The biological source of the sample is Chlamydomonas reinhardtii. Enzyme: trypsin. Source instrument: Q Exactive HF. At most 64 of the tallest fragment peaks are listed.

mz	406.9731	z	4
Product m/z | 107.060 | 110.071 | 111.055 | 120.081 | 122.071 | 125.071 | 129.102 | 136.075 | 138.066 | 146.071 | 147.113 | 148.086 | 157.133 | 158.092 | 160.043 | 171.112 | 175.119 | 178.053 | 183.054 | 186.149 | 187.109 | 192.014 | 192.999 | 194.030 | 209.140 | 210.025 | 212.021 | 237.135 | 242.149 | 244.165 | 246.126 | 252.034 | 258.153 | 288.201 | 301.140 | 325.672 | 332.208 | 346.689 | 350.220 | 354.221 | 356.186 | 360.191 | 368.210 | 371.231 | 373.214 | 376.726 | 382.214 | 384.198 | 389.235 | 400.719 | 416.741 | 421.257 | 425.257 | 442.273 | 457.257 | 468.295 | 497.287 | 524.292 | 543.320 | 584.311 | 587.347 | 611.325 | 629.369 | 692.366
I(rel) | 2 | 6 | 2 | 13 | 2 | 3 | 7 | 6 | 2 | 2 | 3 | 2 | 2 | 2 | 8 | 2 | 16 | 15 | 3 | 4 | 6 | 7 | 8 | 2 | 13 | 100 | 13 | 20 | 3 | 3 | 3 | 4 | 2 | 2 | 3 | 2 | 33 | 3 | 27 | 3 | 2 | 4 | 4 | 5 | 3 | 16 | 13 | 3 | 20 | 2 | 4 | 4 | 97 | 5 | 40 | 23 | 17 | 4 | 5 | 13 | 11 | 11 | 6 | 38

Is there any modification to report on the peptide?
Yes, namely oxidation on M12.

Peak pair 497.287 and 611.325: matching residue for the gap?
Gap: 114.038 | Match: asparagine (N) | Residue mass: 114.043

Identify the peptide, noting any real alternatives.
HVIFNTPQRPLM(ox)R
Confidence in the match: secure, 98%

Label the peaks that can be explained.
mz,ion
175.119,y1
457.257,y7^2
237.135,b2
350.220,b3
497.287,b4
611.325,b5
158.092,y1-NH3
468.295,y4-CH4SO
425.257,y7-CH4SO^2
332.208,b3-H2O
209.140,a2
110.071,H immonium
120.081,F immonium

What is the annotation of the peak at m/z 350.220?
Assignment for m/z 350.220: b3, i.e. the first 3 residues (HVI), charge 1+.

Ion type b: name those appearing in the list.
b2, b3, b4 and b5.